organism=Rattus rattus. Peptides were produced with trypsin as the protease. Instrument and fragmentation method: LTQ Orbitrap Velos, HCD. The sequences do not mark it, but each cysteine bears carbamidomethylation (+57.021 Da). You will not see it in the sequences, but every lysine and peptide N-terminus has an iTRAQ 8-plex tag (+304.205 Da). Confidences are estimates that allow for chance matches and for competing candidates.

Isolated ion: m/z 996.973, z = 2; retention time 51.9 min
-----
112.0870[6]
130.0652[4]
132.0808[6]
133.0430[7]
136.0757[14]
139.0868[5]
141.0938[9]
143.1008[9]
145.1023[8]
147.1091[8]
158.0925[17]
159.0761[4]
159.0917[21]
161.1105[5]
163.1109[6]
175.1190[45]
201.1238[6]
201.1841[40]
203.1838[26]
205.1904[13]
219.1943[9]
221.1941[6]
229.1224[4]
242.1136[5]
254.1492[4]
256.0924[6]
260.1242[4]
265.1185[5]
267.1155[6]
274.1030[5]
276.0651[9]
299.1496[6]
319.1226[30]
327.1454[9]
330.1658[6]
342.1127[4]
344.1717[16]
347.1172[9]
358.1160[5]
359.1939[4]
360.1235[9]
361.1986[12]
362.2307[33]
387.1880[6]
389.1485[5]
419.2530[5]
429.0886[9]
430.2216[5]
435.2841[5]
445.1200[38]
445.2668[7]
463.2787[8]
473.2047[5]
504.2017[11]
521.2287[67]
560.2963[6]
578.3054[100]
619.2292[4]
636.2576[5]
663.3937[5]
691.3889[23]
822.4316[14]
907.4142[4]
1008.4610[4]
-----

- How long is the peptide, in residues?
  It has 14 residues.

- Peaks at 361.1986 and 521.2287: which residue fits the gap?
  The residue matching the gap of 160.0301 is cysteine (C) with carbamidomethylation, residue mass 160.0306.

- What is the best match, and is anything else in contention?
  {"GTDIMYTGTLDCWR": "99%"}

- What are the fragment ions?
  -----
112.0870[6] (imm(R-17))
130.0652[4] (?)
132.0808[6] (?)
133.0430[7] (imm(C(cam)))
136.0757[14] (imm(Y))
139.0868[5] (?)
141.0938[9] (?)
143.1008[9] (?)
145.1023[8] (?)
147.1091[8] (?)
158.0925[17] (y1-17)
159.0761[4] (int TG)
159.0917[21] (imm(W))
161.1105[5] (?)
163.1109[6] (?)
175.1190[45] (y1)
201.1238[6] (int DI-28)
201.1841[40] (?)
203.1838[26] (?)
205.1904[13] (?)
219.1943[9] (?)
221.1941[6] (?)
229.1224[4] (int DI)
242.1136[5] (int TGT-18)
254.1492[4] (?)
256.0924[6] (?)
260.1242[4] (int TGT)
265.1185[5] (int YT)
267.1155[6] (?)
274.1030[5] (?)
276.0651[9] (int DC)
299.1496[6] (?)
319.1226[30] (int CW-28)
327.1454[9] (?)
330.1658[6] (int TDI)
342.1127[4] (?)
344.1717[16] (y2-17)
347.1172[9] (int CW)
358.1160[5] (?)
359.1939[4] (?)
360.1235[9] (?)
361.1986[12] (y2)
362.2307[33] (b1)
387.1880[6] (int GTLD)
389.1485[5] (int LDC)
419.2530[5] (?)
429.0886[9] (?)
430.2216[5] (?)
435.2841[5] (a2)
445.1200[38] (?)
445.2668[7] (b2-18)
463.2787[8] (b2)
473.2047[5] (?)
504.2017[11] (y3-17)
521.2287[67] (y3)
560.2963[6] (b3-18)
578.3054[100] (b3)
619.2292[4] (y4-17)
636.2576[5] (y4)
663.3937[5] (a4)
691.3889[23] (b4)
822.4316[14] (b5)
907.4142[4] (y7)
1008.4610[4] (y8)
-----

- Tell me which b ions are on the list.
  b1, b2, b3, b4 and b5.

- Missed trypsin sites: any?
  Missed cleavages: none.